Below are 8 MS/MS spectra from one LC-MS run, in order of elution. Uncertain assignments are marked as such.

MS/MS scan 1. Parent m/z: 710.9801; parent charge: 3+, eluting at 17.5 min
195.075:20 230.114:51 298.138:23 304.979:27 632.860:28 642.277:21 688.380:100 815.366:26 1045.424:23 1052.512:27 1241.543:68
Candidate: TQPAESSSTPVDDGSDSGHQK via the M+1 peak
Assignment confidence: 60%
Close rivals: something else (prob. 40%)
Matched peaks: b2 = 230.11, internal PAE = 298.14, y8 = 815.37, y10 = 1045.42, y12 = 1241.54

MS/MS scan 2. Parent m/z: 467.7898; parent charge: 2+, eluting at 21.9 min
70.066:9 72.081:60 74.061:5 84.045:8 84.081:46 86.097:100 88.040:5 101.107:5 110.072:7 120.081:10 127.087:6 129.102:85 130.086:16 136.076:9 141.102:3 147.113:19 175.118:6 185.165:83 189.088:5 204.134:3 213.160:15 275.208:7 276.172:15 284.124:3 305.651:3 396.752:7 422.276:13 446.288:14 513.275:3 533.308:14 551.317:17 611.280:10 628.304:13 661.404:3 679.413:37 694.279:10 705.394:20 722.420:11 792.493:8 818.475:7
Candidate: (+43.01)-VIKEFKK
Assignment confidence: 85%
Close rivals: something else (prob. 15%)
Molecular formula: C44H75N11O11 | Source protein: Calponin-homology (CH) domain-containing protein (DPMN_006175, A0A9D4RUM4) | Position in protein: 40-46 | Protein's organism: Dreissena polymorpha | Stretches of unproven order: none
Matched peaks: imm V = 72.08, imm E-H2O = 84.05, imm K-NH3 = 84.08, imm L/I = 86.10, imm K = 101.11, imm F = 120.08, y1-H2O = 129.10, y1-NH3 = 130.09, y1 = 147.11, y2 = 275.21, internal FK = 276.17, y6(2+) = 396.75, y3 = 422.28, y4-H2O = 533.31, y4 = 551.32, y5-H2O = 661.40, y5 = 679.41, y6 = 792.49

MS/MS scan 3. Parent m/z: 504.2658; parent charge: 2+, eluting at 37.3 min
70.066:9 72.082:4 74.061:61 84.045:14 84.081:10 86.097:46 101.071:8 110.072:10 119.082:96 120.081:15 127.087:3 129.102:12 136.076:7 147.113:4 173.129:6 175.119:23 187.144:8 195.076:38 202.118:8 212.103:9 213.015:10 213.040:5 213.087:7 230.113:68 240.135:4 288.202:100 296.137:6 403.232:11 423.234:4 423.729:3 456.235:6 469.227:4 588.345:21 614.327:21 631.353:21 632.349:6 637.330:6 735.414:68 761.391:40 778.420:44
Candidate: TQFGK(+43.01)DLR
Assignment confidence: 90%
Molecular formula: C43H70N14O14 | Stretches of unproven order: T1-Q2, G4-K5
Matched peaks: a1 = 74.06, imm Q-NH3 = 84.05, imm L/I = 86.10, imm Q = 101.07, imm F = 120.08, y1 = 175.12, a2 = 202.12, b2-H2O = 212.10, b2-NH3 = 213.09, b2 = 230.11, y2 = 288.20, y3 = 403.23, y5-NH3 = 614.33, y5 = 631.35, y6-NH3 = 761.39, y6 = 778.42

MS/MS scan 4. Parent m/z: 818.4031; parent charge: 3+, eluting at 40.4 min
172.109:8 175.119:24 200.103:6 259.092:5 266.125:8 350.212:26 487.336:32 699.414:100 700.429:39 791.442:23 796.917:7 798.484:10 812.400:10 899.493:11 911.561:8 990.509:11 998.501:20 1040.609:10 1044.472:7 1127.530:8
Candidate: QAEQGDQDGPKEEELVPDKLAR via the M+1 peak
Assignment confidence: 85%
Close rivals: something else (prob. 15%)
Molecular formula: C102H166N30O40 | Source protein: N-alpha-acetyltransferase 15, NatA auxiliary subunit (DPMN_159697, A0A9D4IN35) | Position in protein: 492-513 | Protein's organism: Dreissena polymorpha | Stretches of unproven order: Q1-A2, E3-Q4, G5-E13, P17-D18, K19-A21
Matched peaks: a2 = 172.11, y1 = 175.12, b2 = 200.10, internal EE = 259.09, y6(2+) = 350.21, y4 = 487.34, y6 = 699.41, y7 = 798.48, precursor-NH3(3+) = 812.40, y8 = 911.56, y18(2+) = 998.50, y9 = 1040.61

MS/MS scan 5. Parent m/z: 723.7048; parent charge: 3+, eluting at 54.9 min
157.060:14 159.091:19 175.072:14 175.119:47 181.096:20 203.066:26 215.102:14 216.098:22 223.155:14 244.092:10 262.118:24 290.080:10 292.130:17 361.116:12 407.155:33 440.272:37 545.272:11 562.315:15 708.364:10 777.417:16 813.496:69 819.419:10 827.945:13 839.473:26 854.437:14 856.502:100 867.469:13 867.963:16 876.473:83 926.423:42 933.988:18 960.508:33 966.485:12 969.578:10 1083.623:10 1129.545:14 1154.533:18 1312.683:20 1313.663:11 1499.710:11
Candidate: SDVDPTTLTDRLEGLDHKR via the M+1 peak
Assignment confidence: 99%
Molecular formula: C90H150N28O34 | Source protein: Protein phosphatase inhibitor 2 (DPMN_008007, A0A9D4MY01) | Position in protein: 88-106 | Protein's organism: Dreissena polymorpha | Stretches of unproven order: S1-D2, T7-D10, R11-D16, H17-K18
Matched peaks: a2 = 175.07, y1 = 175.12, b2 = 203.07, y3 = 440.27, y9(2+) = 562.32, y13(2+) = 777.42, y14(2+) = 827.95, y15-H2O(2+) = 867.47, y15-NH3(2+) = 867.96, y15(2+) = 876.47, y16(2+) = 933.99

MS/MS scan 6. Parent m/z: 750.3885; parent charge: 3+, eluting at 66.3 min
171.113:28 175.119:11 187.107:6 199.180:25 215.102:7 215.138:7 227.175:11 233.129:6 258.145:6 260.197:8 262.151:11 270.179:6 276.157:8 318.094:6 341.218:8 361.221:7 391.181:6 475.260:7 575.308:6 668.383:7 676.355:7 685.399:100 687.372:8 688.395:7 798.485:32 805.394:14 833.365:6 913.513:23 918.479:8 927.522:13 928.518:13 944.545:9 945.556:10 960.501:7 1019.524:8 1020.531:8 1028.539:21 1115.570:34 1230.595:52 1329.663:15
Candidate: LLPYKDDVDLDSNADLAEIK via the M+2 peak
Assignment confidence: 60%
Close rivals: something else (prob. 40%)
Matched peaks: a2 = 199.18, b2 = 227.18, y2 = 260.20, y6 = 688.40, y9 = 960.50

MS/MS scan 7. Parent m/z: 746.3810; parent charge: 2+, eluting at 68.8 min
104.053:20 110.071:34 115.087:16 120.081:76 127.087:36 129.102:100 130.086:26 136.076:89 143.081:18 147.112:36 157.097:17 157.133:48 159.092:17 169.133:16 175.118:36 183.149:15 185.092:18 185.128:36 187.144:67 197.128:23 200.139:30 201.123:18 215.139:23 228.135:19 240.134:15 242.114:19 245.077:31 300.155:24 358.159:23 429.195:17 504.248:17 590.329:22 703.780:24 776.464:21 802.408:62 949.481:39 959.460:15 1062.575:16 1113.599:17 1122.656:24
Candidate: ALDELFPDWKEK via the M+1 peak
Assignment confidence: 99%
Molecular formula: C70H103N15O21 | Source protein: Electron transfer flavoprotein-ubiquinone oxidoreductase (DPMN_116365, A0A9D4KPP5) | Position in protein: 13-24 | Protein's organism: Dreissena polymorpha | Stretches of unproven order: A1-L2, P7-D8, W9-E11
Matched peaks: imm F = 120.08, y1-H2O = 129.10, y1-NH3 = 130.09, y1 = 147.11, a2 = 157.13, imm W = 159.09, b2 = 185.13, b3 = 300.16, internal LDE = 358.16, b4 = 429.20, y4 = 590.33, y6 = 802.41, y7 = 949.48

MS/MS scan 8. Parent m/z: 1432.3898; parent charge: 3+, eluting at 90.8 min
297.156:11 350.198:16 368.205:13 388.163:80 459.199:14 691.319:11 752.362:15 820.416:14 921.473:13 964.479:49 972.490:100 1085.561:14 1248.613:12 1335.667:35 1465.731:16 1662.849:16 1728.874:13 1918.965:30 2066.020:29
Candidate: NC(+57.02)LAPVLAC(+57.02)TNLFNTNNLVVTADDTLISYLPLAHSYER via the M+2 peak
Assignment confidence: 50%
Close rivals: something else (prob. 50%)
Matched peaks: b3 = 388.16, b4 = 459.20, y5 = 691.32, y8 = 972.49, y9 = 1085.56, y10 = 1248.61, y11 = 1335.67, y14 = 1662.85

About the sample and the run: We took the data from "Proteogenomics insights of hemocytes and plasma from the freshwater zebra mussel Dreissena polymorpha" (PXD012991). Sample species: Dreissena polymorpha. Proteins run briefly into SDS-PAGE, excised as a single band, trypsin digested; peptides analysed by LC-MS/MS on a Q Exactive HF. Digestion protease: trypsin.